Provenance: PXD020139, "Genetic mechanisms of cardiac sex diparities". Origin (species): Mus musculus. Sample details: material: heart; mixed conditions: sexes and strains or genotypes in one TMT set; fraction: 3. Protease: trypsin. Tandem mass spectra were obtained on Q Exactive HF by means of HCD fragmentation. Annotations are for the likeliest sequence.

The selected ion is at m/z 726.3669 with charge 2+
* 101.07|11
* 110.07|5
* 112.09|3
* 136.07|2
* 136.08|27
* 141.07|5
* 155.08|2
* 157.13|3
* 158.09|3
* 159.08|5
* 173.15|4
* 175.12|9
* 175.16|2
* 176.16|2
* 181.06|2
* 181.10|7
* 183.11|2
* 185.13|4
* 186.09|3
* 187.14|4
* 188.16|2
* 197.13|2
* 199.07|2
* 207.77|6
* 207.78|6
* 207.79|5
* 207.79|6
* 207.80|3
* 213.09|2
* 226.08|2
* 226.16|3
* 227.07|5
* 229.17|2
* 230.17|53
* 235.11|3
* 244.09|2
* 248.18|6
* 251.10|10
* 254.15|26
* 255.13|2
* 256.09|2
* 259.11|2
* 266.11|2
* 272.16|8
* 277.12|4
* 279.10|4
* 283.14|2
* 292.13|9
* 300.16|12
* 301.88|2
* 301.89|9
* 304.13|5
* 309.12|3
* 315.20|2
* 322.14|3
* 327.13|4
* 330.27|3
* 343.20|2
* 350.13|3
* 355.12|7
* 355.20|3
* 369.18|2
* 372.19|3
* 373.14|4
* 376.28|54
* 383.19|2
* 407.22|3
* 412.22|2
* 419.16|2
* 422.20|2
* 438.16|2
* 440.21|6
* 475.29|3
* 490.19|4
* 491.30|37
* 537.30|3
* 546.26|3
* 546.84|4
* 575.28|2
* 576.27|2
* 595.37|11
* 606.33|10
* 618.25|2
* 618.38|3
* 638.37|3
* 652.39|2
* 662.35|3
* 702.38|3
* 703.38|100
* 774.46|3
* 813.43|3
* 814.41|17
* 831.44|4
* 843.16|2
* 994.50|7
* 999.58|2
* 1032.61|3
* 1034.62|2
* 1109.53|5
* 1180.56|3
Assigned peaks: {"376.28": "y_1", "491.30": "y_2", "606.33": "y_3", "703.38": "y_4", "831.44": "y_5", "994.50": "y_6", "1109.53": "y_7", "1180.56": "y_8", "159.08": "b_2", "272.16": "b_3", "343.20": "b_4", "813.43": "y_5-H2O", "814.41": "y_5-NH3", "407.22": "y_5-H2O^2", "141.07": "b_2-H2O", "254.15": "b_3-H2O", "440.21": "b_5-H2O", "315.20": "a_4", "157.13": "IA-CO internal", "185.13": "IA internal", "213.09": "PD internal", "251.10": "DY-CO internal", "279.10": "DY internal", "292.13": "YQ internal", "300.16": "IAD internal", "350.13": "ADY internal", "101.07": "immonium Q", "136.08": "immonium Y", "230.17": "cleaved tag"}
Ranked matches:
1. GTIADYQPDDK[TMT6plex] [near certain, 99%]
Monoisotopic mass: 1450.7143 Da; Precursor mass error: +3.4 ppm; Bond coverage: 9 of 10; Source protein: Plakophilin-2 (Pkp2, Q9CQ73); Order taken from the database: G1-T2